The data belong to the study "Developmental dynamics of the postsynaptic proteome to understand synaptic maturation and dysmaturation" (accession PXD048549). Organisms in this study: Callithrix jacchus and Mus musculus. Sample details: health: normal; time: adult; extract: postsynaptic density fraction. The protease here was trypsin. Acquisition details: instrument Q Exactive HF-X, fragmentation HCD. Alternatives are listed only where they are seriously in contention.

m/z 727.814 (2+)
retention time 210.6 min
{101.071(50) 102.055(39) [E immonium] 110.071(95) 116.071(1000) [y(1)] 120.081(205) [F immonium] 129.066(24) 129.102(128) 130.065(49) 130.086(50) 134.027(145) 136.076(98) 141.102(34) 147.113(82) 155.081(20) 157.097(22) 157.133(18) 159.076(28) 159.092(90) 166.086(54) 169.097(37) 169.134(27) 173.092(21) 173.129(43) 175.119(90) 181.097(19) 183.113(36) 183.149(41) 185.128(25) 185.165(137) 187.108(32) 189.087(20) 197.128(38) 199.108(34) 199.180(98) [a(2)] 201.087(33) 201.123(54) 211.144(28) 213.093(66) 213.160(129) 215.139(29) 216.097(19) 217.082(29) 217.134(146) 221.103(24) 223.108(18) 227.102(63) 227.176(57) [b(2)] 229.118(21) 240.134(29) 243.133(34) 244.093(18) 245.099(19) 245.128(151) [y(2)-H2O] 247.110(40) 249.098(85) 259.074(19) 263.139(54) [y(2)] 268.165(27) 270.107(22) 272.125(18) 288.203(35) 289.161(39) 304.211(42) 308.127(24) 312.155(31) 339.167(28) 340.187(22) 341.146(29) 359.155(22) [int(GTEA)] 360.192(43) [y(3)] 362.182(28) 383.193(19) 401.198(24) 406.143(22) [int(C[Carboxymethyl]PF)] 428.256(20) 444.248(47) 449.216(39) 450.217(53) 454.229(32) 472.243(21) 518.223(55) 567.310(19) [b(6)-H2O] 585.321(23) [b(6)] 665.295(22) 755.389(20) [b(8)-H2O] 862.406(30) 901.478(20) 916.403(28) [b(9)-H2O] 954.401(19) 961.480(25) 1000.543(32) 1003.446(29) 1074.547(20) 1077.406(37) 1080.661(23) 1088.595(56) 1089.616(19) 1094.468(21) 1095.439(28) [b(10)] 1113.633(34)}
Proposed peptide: LLGTEASTC[Carboxymethyl]C[Carboxymethyl]PFP
Probability correct: 90%
PTMs: carboxymethylation on C9 and carboxymethylation on C10; Calculated mass: 1453.6105 Da; Explained intensity: 34%; Residues whose order the peaks leave open: G3-A6, S7-C10